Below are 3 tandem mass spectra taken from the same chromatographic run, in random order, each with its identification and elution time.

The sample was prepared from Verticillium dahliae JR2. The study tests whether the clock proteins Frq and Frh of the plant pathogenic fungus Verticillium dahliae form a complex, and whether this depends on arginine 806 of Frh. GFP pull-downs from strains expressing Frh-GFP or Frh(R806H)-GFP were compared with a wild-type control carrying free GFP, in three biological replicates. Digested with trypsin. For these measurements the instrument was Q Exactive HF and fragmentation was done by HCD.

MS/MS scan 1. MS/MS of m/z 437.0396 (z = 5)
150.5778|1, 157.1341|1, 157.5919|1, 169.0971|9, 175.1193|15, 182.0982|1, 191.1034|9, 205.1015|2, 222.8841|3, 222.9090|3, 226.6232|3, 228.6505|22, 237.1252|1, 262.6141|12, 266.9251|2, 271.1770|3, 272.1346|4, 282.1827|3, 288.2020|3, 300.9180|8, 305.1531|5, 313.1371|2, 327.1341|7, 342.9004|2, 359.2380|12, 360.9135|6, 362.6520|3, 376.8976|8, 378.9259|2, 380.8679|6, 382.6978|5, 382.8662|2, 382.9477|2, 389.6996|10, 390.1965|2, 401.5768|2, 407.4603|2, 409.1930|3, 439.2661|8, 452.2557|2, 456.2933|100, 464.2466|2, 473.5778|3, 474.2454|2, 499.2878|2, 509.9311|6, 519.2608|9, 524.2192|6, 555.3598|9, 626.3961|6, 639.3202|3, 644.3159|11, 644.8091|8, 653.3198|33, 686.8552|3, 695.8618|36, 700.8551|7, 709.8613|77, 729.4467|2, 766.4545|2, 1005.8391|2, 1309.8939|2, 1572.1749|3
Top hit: RDHDEAALRPGSLHAVPAIR
Estimated confidence: firm, 99%
Other candidates: none in contention
Fragment assignments:
169.0971  int PA
175.1193  y1
205.1015  b3++
228.6505  y4++
262.6141  b4++
271.1770  y2-NH3
272.1346  b2
282.1827  int PAI
288.2020  y2
327.1341  b5++
359.2380  y3
362.6520  b6++
409.1930  b3
439.2661  y4-NH3
456.2933  y4
473.5778  b13+++
519.2608  b14+++
524.2192  b4
555.3598  y5
626.3961  y6
644.3159  b12-H2O++
644.8091  b12-NH3++
653.3198  b12++
700.8551  b13-H2O++
709.8613  b13++
729.4467  y14++
Elution time: 25.8 minutes

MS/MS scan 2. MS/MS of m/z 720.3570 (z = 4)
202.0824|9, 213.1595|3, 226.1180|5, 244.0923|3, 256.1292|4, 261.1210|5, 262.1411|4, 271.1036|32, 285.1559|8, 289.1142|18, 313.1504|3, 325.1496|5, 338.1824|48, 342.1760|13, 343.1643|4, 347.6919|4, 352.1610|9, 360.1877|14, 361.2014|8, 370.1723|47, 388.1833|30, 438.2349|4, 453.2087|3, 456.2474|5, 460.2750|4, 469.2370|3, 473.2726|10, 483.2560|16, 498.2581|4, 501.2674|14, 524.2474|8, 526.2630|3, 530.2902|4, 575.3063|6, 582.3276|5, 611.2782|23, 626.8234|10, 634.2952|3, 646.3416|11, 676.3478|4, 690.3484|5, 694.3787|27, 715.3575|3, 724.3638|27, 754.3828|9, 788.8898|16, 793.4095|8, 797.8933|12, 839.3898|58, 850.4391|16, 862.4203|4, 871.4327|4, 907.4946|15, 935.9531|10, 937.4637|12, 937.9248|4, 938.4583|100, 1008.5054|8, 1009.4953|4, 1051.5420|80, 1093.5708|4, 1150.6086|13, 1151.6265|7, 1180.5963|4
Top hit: KNVTSPN[+0.9840]GTTHAGLQSFEASGFADVVDK
Estimated confidence: good, 85%
Other candidates: none in contention
Fragment assignments:
226.1180  b2-NH3
262.1411  y2
361.2014  y3
460.2750  y4
469.2370  y9++
530.2902  b5
575.3063  y5
634.2952  y12-NH3++
646.3416  y6
690.3484  b14++
724.3638  b7-H2O
754.3828  b15++
788.8898  b16-H2O++
793.4095  y7
797.8933  b16++
850.4391  y8
862.4203  b17-H2O++
871.4327  b17++
935.9531  b18++
937.4637  y9
1008.5054  y10
Elution time: 49.5 minutes

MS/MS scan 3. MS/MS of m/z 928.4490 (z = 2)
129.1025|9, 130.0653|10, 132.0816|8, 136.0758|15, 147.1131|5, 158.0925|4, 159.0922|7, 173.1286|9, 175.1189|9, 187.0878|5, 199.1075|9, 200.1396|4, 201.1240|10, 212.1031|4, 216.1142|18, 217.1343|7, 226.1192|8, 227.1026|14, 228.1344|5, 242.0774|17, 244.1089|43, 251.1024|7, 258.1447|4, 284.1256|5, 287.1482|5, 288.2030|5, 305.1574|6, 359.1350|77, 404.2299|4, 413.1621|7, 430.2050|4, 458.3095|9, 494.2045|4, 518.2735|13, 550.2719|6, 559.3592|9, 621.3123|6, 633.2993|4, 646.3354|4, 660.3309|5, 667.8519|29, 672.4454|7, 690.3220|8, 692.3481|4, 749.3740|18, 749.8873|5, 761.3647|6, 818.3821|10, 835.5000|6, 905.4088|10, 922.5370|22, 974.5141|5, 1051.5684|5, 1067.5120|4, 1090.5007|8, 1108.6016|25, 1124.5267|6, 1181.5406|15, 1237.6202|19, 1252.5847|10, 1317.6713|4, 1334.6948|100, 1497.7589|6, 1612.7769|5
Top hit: GWDYPEGESYLTGLLR
Estimated confidence: firm, 99%
Other candidates: none in contention
Fragment assignments:
136.0758  Imm-Y
158.0925  y1-NH3
159.0922  Imm-W
175.1189  y1
199.1075  int PE-CO
216.1142  a2
227.1026  int PE
244.1089  b2
251.1024  int SY
284.1256  int PEG
288.2030  y2
359.1350  b3
458.3095  y4
559.3592  y5
667.8519  y12++
672.4454  y6
749.3740  y13++
835.5000  y7
922.5370  y8
1051.5684  y9
1108.6016  y10
1317.6713  y12-NH3
1334.6948  y12
1497.7589  y13
1612.7769  y14
Elution time: 75.0 minutes